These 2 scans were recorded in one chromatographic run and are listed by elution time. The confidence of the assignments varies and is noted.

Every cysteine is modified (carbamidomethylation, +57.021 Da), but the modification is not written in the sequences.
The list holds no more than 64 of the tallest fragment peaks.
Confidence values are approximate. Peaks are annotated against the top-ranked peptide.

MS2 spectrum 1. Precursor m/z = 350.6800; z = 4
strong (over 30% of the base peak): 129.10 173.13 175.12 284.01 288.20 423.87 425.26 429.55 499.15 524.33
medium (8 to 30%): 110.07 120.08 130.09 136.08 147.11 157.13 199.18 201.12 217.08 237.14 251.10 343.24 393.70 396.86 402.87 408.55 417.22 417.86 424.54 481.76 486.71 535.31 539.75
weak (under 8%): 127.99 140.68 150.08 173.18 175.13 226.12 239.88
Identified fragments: {"Imm-H": 110.07, "y1": 175.12, "y2": 288.20, "y6 2+": 393.70, "y3": 425.26, "y10 3+": 429.55, "y4": 524.33}
Peptide call: IKDEQDM[+15.9949]VHIR
Match probability: 0.90
Share of listed intensity explained: 32%
Source protein: NUAK family SNF1-like kinase 1 (NUAK1, O60285)
Neutral mass: 1398.691 Da
Order not fixed by the main ion series: K2-Q5, D6-M7

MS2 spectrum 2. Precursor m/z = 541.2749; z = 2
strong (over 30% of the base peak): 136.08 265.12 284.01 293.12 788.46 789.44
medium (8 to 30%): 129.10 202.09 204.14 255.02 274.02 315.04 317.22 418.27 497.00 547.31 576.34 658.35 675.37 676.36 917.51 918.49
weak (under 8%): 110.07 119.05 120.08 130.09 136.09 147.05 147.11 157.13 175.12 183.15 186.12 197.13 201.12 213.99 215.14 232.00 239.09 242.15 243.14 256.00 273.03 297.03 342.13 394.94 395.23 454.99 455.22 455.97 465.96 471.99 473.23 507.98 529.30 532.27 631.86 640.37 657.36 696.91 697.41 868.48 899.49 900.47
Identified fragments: {"y1-H2O": 129.10, "y1-NH3": 130.09, "Imm-Y": 136.08, "y1": 147.11, "y2-H2O": 186.12, "int TL-H2O": 197.13, "y4-NH3 2+": 201.12, "y2": 204.14, "int TL": 215.14, "int EL": 243.14, "a2": 265.12, "b2": 293.12, "y3": 317.22, "y4": 418.27, "int LQ[+0.9840]ET": 473.23, "y5-H2O": 529.30, "prec-H2O 2+": 532.27, "y5": 547.31, "y6-H2O": 658.35, "y6": 676.36, "y7": 789.44, "y8-H2O": 900.47}
Peptide call: YELQ[+0.9840]ETLGK
Match probability: 0.65
Also possible: YELQETLGK picked at isotope +1 0.30
The extra dalton could be deamidation or an isotope peak.
Source protein: NUAK family SNF1-like kinase 1 (NUAK1, O60285)
Neutral mass: 1080.535 Da

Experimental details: Species: Homo sapiens. The sample was digested using trypsin. The method of fragmentation was HCD.